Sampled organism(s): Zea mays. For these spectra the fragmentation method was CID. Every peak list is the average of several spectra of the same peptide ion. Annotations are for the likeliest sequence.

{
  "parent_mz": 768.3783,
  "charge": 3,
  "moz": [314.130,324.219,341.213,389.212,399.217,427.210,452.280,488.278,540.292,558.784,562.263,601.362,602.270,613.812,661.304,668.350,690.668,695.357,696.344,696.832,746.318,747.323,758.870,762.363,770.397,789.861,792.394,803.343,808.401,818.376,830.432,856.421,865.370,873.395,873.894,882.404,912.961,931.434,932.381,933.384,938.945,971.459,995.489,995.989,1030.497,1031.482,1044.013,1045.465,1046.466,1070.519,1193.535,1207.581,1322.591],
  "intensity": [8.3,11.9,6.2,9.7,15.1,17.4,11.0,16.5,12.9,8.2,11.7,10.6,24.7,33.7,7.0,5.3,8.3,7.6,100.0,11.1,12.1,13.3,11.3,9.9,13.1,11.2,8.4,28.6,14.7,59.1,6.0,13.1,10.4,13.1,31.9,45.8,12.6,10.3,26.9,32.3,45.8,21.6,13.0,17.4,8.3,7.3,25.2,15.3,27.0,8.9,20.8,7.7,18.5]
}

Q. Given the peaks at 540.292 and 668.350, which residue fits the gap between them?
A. Subtraction gives 128.058, which matches the residue mass of glutamine (Q) (128.059).

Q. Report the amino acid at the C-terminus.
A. Arginine, R.

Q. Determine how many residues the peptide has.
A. Number of residues: 20.

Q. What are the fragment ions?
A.
- y4, 562.263
- y6 +FV, 808.401
- y7 +Y, 971.459
- y8 +V, 1070.519
- y9 +H, 1207.581
- y11^2+ +GQ, 696.832
- y13^2+ +AD, 789.861
- y14^2+ +G, 818.376
- y15^2+ +Q, 882.404
- y16^2+ +L, 938.945
- y17^2+ +L, 995.489
- y18^2+ +P, 1044.013
- y18^3+, 696.344
- b3 +DTP, 314.130
- b4 +L, 427.210
- b5 +L, 540.292
- b6 +Q, 668.350
- y15-H2O^2+, 873.395
- y15-NH3^2+, 873.894
- b17-NH3^2+, 931.434
- a4, 399.217
- p-H2O^3+, 762.363
- int PLL, 324.219
- int PLLQ, 452.280
- y17^2+ isotope, 995.989

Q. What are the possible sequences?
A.
* DTPLLQGADGQHVYFVHSYR | near certain